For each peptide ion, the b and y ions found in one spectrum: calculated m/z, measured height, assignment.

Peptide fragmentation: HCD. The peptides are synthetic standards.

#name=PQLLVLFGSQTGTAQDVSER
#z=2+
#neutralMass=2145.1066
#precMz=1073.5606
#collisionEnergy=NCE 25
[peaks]
(1335.614 100) y13
(551.355 89) b5
(452.287 82) b4
(339.203 81) b3
(1482.682 70) y14
(664.439 60) b6
(1595.766 58) y15
(226.119 56) b2
(811.508 40) b7
(391.194 37) y3
(962.454 31) y9
(1063.501 31) y10
(1278.592 29) y12
(490.262 25) y4
(1694.834 19) y16
(1191.560 19) y11
(804.385 18) y7
(605.289 17) y5
(733.348 15) y6
(175.119 15) y1
(868.529 11) b8
(905.432 10) y8
(1083.620 10) b10
(955.561 9) b9
(1184.667 9) b11
(304.162 6) y2
(1656.859 4) b16
(1921.003 4) y18
(1342.737 4) b13
(1025.034 3) y19++
(1541.832 3) b15
//

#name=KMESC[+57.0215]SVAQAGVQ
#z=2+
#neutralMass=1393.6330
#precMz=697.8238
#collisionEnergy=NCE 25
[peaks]
(1149.503 100) b11
(147.076 97) y1
(1248.571 72) b12
(575.255 62) b11++
(1021.444 47) b9
(822.348 46) b7
(1092.481 42) b10
(546.744 35) b10++
(893.386 33) b8
(511.226 24) b9++
(246.145 19) y2
(374.203 16) y4
(447.196 13) b8++
(624.789 12) b12++
(573.299 11) y6
(303.166 10) y3
(636.248 9) b5
(389.185 9) b3
(502.262 8) y5
(723.280 6) b6
(260.143 4) b2
(476.217 4) b4
(411.678 3) b7++
//

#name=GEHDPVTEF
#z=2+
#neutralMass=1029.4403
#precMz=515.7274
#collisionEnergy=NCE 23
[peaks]
(865.369 100) b8
(166.086 85) y1
(635.278 66) b6
(736.326 50) b7
(433.188 32) b8++
(396.177 24) y3
(295.129 20) y2
(439.157 17) b4
(368.667 7) b7++
(592.298 2) y5
(536.210 2) b5
(324.130 2) b3
(187.071 1) b2
(318.143 1) b6++
//

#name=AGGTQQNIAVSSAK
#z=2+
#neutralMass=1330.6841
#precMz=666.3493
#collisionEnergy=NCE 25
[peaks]
(392.214 100) y4
(562.320 81) y6
(917.505 77) y9
(789.446 64) y8
(1045.564 33) y10
(491.282 30) y5
(675.404 28) y7
(940.485 24) b10
(523.285 23) y10++
(287.135 22) b4
(415.194 22) b5
(602.320 21) y12++
(770.379 21) b8
(305.182 20) y3
(573.809 19) y11++
(630.831 16) y13++
(543.252 15) b6
(841.416 12) b9
(218.150 9) y2
(147.113 8) y1
(1027.517 5) b11
(186.087 4) b3
(129.066 3) b2
(1185.586 2) b13
(1203.633 2) y12
(1114.549 1) b12
(1146.611 1) y11
(1260.654 1) y13
//

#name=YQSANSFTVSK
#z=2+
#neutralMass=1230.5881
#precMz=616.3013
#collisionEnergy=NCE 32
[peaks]
(940.473 100) y9
(292.129 48) b2
(234.145 24) y2
(434.261 18) y4
(853.441 17) y8
(782.404 15) y7
(333.213 11) y3
(668.361 11) y6
(581.329 8) y5
(379.161 7) b3
(147.113 6) y1
(1068.532 4) y10
(450.198 3) b4
(534.770 1) y10++
//